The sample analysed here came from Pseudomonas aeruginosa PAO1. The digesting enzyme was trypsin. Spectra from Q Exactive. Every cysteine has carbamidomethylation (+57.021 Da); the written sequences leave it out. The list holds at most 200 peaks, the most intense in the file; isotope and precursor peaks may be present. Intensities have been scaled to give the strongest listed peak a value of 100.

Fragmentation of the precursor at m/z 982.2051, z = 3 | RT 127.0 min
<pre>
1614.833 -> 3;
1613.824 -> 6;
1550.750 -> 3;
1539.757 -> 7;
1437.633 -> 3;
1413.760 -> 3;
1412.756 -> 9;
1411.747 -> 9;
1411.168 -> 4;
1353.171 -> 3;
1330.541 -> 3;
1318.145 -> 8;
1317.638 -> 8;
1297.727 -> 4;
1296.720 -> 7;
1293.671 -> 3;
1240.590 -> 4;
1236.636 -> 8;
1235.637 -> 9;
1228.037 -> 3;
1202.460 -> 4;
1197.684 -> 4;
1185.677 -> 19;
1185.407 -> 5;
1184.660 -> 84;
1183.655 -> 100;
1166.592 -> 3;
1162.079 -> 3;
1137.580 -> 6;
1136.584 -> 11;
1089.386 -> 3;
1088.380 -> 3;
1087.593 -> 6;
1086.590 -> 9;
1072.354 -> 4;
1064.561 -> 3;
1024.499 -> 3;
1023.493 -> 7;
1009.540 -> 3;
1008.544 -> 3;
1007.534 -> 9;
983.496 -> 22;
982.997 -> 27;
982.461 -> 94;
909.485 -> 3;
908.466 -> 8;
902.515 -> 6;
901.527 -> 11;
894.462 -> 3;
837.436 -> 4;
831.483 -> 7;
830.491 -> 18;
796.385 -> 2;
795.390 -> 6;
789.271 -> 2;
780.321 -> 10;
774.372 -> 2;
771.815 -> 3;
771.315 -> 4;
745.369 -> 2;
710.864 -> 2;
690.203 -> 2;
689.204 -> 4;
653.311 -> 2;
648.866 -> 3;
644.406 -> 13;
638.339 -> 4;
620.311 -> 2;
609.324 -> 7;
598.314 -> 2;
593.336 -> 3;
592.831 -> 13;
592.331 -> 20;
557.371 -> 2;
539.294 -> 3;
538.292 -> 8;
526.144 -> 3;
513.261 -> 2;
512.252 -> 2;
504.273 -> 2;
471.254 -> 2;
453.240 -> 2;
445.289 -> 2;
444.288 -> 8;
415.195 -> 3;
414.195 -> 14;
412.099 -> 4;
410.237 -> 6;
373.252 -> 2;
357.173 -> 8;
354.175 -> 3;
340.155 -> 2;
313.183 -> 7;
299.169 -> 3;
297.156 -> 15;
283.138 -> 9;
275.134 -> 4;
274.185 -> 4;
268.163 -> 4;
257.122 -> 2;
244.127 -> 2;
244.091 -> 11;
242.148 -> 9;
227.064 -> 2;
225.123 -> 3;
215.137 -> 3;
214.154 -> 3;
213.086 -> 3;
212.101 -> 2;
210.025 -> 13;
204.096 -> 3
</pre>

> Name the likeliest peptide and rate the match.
{"EVPAQLQAGELVGLQDLPGQAWSIAVVR": "98%"}

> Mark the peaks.
mz,ion
1183.655,y11+
1184.660,y11+ 13C
592.331,y11++
830.491,y7+
414.195,GLQD internal
592.831,y11++ 13C
644.406,y6+
1136.584,b11+
244.091,QD internal
901.527,y8+
283.138,PGQ internal
242.148,QL internal
1235.637,b12+
1086.590,y10+
1412.756,y13+ 13C
1411.747,y13+
538.292,PAQLQ internal
444.288,y4+
357.173,LQD internal
1236.636,b12+ 13C
313.183,AQL internal
1023.493,b10+
1296.720,y12+
1087.593,y10+ 13C
1137.580,b11+ 13C
410.237,PAQL internal
1297.727,y12+ 13C
837.436,b8+
268.163,VPA internal
638.339,b6+
274.185,y2+
299.169,GLQ internal
354.175,PGQA internal
214.154,QL-CO internal
1024.499,b10+ 13C
648.866,y12++
894.462,b9+
1413.760,y13+ 13C2
539.294,PAQLQ internal 13C
593.336,y11++ 13C2
415.195,GLQD internal 13C
557.371,y5+
373.252,y3+
445.289,y4+ 13C
257.122,QAG internal

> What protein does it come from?
Cyclic-di-GMP receptor FimW (fimW, Q9HUK7), residues 448 to 475.

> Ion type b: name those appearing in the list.
b6, b8, b9, b10, b11 and b12.